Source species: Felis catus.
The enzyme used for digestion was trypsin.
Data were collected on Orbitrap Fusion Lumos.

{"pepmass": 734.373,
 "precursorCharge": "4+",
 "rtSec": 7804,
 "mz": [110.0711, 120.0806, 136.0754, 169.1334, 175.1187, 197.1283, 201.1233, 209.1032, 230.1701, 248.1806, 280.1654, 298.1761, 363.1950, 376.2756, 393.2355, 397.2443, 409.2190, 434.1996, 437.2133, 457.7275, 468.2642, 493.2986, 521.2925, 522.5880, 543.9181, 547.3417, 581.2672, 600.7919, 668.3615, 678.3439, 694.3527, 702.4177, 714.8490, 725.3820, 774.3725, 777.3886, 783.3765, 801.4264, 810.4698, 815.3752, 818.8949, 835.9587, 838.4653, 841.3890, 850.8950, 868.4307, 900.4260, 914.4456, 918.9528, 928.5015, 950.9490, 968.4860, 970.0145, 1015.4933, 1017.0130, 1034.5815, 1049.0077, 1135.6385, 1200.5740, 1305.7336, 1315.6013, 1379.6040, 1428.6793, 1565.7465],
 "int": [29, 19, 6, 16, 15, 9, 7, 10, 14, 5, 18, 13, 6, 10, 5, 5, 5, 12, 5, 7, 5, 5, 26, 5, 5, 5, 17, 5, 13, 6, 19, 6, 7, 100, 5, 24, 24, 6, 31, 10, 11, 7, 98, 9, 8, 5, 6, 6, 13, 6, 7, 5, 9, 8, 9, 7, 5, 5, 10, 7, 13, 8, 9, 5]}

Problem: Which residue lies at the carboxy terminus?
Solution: Arginine (R).

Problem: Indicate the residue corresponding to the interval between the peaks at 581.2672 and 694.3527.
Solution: Delta = 113.0855; match: leucine or isoleucine (L/I) (residue mass 113.0841).

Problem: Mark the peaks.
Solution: immonium H 110.0711 | immonium F 120.0806 | immonium Y 136.0754 | internal PV-CO 169.1334 | y1 175.1187 | internal PV 197.1283 | internal VT 201.1233 | internal AH 209.1032 | intact tag 230.1701 | internal PVT-H2O 280.1654 | internal PVT 298.1761 | b1 393.2355 | internal PVTV 397.2443 | internal TVAH 409.2190 | y4 434.1996 | internal AHLD 437.2133 | a3 493.2986 | b3 521.2925 | y14³⁺ 543.9181 | y5 581.2672 | b4 668.3615 | y6 694.3527 | b5 725.3820 | y7-CH4SO 777.3886 | y14-CH4SO²⁺ 783.3765 | a6 810.4698 | y14²⁺ 815.3752 | y15-CH4SO²⁺ 818.8949 | b14²⁺ 835.9587 | b6 838.4653 | y7 841.3890 | y15²⁺ 850.8950 | y16-CH4SO²⁺ 868.4307 | y16²⁺ 900.4260 | y8-CH4SO 914.4456 | y17-CH4SO²⁺ 918.9528 | b16²⁺ 928.5015 | y17²⁺ 950.9490 | b17-H2O²⁺ 970.0145 | y9-CH4SO 1015.4933 | y19-CH4SO²⁺ 1017.0130 | b8 1034.5815 | y19²⁺ 1049.0077 | b9 1135.6385 | y11-CH4SO 1200.5740 | b11 1305.7336 | y12-CH4SO 1315.6013 | y12 1379.6040 | y13-CH4SO 1428.6793 | y14-CH4SO 1565.7465

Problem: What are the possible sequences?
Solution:
* (tmt)-YGAFGLPVTVAHLDGQTHM(ox)LFGSDR, probability 0.99

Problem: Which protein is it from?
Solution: DSBA-like thioredoxin domain-containing protein (GSTK1, A0ABI7Y9V5), residues 178 to 202.

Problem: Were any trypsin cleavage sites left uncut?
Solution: There are none.

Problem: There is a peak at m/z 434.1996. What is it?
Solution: m/z 434.1996 represents y4, namely the last 4 residues (GSDR), charge 1+.

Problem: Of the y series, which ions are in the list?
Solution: y1, y4, y5, y6, y7, y12, y14, y15, y16, y17 and y19.